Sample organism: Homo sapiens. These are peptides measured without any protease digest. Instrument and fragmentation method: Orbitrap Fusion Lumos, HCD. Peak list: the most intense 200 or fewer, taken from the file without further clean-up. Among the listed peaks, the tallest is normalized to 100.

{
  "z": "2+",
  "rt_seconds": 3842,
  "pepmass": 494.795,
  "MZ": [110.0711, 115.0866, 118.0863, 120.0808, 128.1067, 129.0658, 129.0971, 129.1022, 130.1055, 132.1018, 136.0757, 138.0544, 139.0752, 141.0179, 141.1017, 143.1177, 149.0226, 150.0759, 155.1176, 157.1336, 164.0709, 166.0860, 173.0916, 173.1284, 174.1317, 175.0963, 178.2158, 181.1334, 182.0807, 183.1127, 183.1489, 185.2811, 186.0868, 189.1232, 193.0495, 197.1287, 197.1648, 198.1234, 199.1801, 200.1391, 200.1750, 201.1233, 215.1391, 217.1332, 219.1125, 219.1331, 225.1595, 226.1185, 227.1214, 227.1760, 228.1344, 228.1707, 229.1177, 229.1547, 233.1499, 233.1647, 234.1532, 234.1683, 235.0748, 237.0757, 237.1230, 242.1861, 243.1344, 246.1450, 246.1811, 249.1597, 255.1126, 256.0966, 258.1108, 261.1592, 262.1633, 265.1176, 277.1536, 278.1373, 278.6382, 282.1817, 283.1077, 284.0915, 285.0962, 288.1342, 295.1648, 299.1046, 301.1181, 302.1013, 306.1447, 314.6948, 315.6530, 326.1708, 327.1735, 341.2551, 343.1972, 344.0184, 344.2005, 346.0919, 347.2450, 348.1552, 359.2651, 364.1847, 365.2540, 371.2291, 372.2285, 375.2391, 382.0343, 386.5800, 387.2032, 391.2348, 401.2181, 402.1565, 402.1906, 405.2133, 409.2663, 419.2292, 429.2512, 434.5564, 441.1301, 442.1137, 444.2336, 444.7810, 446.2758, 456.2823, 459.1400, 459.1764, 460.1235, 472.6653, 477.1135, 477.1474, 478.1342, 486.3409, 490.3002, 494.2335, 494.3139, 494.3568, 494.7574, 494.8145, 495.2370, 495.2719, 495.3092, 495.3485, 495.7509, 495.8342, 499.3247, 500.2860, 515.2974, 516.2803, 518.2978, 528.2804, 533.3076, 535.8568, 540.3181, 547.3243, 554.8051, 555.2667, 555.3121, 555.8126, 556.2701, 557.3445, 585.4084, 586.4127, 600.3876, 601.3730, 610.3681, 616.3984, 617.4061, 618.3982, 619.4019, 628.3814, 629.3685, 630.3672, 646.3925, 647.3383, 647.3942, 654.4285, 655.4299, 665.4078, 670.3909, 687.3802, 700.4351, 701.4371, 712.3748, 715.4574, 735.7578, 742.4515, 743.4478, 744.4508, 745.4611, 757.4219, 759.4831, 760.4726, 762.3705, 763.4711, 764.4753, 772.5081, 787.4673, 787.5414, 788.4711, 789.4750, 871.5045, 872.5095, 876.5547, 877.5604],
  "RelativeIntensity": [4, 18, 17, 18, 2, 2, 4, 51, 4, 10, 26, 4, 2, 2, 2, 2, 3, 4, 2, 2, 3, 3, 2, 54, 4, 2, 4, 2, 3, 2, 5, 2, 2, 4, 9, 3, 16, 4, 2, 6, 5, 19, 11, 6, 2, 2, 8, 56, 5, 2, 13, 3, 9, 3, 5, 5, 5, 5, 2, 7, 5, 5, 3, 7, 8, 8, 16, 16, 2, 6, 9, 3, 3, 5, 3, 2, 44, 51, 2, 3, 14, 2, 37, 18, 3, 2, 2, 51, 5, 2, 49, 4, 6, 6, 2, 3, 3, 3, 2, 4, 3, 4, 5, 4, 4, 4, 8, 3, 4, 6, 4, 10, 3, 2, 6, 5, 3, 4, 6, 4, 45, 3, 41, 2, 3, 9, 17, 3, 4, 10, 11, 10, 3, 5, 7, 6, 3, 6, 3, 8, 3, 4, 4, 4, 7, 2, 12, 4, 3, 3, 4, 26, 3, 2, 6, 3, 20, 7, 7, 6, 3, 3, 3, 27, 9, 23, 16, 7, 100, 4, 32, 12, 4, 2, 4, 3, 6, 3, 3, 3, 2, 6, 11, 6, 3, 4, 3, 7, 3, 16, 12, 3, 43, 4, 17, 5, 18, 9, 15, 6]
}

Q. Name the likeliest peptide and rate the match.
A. KVFASLPQV, very high, 99%

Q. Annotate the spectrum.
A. 118.0863 (y(1)); 120.0808 (immonium F); 200.1750 (a(2)); 228.1344 (y(2)-H2O); 228.1707 (b(2)); 229.1177 (y(2)-NH3); 246.1450 (y(2)); 288.1342 (FAS-H2O internal); 306.1447 (FAS internal); 314.6948 (b(6)-H2O^2+); 326.1708 (y(3)-NH3); 327.1735 (y(3)-NH3 isotope); 343.1972 (y(3)); 344.2005 (y(3) isotope); 347.2450 (a(3)); 375.2391 (b(3)); 405.2133 (VFAS internal); 419.2292 (FASL internal); 429.2512 (b(4)-NH3); 446.2758 (b(4)); 456.2823 (y(4)); 515.2974 (b(5)-H2O); 516.2803 (b(5)-NH3); 533.3076 (b(5)); 618.3982 (a(6)); 619.4019 (a(6) isotope); 628.3814 (b(6)-H2O); 629.3685 (b(6)-NH3); 630.3672 (b(6)-NH3 isotope); 646.3925 (b(6)); 647.3942 (b(6) isotope); 743.4478 (b(7)); 744.4508 (b(7) isotope); 745.4611 (b(7) 2nd isotope); 871.5045 (b(8)); 872.5095 (b(8) isotope)

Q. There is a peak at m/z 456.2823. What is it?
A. Ion y(4) is the peak at m/z 456.2823: the last 4 residues (LPQV), charge 1+.

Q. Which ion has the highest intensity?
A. The ion at m/z 646.3925 is b(6), corresponding to the first 6 residues (KVFASL), charge 1+.

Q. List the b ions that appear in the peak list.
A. b2, b3, b4, b5, b6, b7 and b8.

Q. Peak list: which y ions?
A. y1, y2, y3 and y4.